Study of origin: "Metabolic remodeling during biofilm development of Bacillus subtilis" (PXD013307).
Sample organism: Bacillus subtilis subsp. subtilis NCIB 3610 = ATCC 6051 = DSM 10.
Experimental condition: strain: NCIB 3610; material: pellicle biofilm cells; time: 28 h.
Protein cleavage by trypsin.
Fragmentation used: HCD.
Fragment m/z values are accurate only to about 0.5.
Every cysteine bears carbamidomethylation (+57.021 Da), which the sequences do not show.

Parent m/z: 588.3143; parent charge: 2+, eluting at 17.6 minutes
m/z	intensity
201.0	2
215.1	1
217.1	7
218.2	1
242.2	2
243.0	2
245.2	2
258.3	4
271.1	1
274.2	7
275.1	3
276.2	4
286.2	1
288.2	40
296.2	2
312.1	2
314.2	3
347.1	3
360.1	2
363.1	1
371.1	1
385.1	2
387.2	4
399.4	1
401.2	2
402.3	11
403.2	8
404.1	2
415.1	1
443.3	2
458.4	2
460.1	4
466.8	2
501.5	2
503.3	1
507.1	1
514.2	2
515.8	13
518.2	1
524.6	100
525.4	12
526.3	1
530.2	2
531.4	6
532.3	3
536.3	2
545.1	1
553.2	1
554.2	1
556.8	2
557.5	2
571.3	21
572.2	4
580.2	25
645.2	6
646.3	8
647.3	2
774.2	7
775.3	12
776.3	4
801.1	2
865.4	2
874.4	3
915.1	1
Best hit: MIREDEVRK
Confidence: 98%
Could also be: none
Mods: none
Formula: C48H86N16O16S
Mass error: +1.0 ppm
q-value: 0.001
Protein: Iron-sulfur cluster carrier protein (salA, P50863)
Position in protein: 1-9
Observed mass: 1174.614 Da
Stretches of unproven order: M1-R3, V7-K9
Fragment ions: a2 217.1, y3-NH3 385.1, b3 401.2, y3 402.3, y4-NH3 514.2, b4 530.2, y4 531.4, precursor-NH3 2+ 580.2, b5 645.2, y5 646.3, y5 iso1 647.3, b6 774.2, y6 775.3, y6 iso1 776.3